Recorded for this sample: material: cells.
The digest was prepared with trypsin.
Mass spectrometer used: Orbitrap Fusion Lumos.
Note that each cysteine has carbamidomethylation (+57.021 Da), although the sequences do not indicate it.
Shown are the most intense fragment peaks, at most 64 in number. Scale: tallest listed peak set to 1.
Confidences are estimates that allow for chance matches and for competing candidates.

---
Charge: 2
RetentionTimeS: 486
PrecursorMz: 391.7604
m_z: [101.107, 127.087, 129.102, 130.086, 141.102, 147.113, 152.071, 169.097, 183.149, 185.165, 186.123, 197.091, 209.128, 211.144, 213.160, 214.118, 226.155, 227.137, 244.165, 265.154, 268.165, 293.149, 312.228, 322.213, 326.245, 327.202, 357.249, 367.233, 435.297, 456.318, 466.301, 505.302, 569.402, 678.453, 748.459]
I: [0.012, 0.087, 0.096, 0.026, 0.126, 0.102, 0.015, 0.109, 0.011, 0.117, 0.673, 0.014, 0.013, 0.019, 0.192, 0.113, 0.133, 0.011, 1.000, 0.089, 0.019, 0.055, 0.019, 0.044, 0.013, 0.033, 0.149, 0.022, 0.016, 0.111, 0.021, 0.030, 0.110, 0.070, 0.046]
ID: NVIVIPK
ID confidence: very high
Competing matches: nothing close
Formula: C37H67N9O9; Theoretical neutral mass: 781.5062 Da; Explained intensity: 80%; Bonds covered: 5 of 6; Precursor neutral mass: 781.506 Da
Labelled peaks:
244.165	y2
186.123	a2
213.160	int VI
357.249	y3
226.155	y2-H2O
185.165	int VI-CO
214.118	b2
456.318	y4
569.402	y5
147.113	y1
129.102	y1-H2O
327.202	b3
130.086	y1-NH3
211.144	int IP
312.228	int VIV
197.091	b2-NH3
326.245	int IVI
101.107	K immonium
183.149	int IP-CO
227.137	y2-NH3